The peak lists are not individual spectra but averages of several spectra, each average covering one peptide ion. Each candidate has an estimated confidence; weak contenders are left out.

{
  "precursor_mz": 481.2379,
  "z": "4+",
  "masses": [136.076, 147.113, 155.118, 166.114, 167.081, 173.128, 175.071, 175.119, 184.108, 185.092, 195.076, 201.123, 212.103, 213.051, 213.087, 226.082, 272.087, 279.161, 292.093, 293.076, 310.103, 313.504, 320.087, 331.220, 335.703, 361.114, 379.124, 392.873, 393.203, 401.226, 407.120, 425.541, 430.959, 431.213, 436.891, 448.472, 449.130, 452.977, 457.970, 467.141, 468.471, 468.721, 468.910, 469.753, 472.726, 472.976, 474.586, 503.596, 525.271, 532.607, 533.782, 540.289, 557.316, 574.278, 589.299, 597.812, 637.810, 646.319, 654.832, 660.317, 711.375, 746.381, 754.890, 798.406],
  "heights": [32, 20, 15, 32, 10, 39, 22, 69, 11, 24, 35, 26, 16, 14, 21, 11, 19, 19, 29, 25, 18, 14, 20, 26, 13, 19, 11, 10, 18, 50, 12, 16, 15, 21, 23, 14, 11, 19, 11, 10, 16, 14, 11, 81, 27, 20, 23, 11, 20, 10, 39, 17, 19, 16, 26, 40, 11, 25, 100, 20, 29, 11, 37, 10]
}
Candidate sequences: {"NPDSSLNQQHMLPERR": 0.99}
Elemental formula: C78H128N28O27S | Calculated monoisotopic mass: 1920.9224 Da | Share of listed intensity explained: 65% | Bond coverage: 13 of 15 | Protein match: Uncharacterized protein YhhA (yhhA, P0ADX7) | Protein positions: 109-124 | Order not shown by the fragments: N1-P2, P13-E14
Peak labels: y2 2+ (166.114), int. SL-CO (173.128), int. SS (175.071), y1 (175.119), a2 (184.108), int. PD-CO (185.092), b2-NH3 (195.076), int. SL (201.123), b2 (212.103), int. PD (213.087), y4 2+ (279.161), b3-NH3 (310.103), y7 3+ (313.504), y2 (331.220), y5 2+ (335.703), y6 2+ (401.226), y10 3+ (436.891), y7 2+ (469.753), y11 3+ (474.586), y12 3+ (503.596), y8-NH3 2+ (525.271), y13 3+ (532.607), y8 2+ (533.782), y4-NH3 (540.289), y4 (557.316), y9-NH3 2+ (589.299), y9 2+ (597.812), y10-NH3 2+ (646.319), y10 2+ (654.832), y11 2+ (711.375), y12-NH3 2+ (746.381), y12 2+ (754.890), y13 2+ (798.406)

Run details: Sample source (organism): Escherichia coli. These are HCD spectra.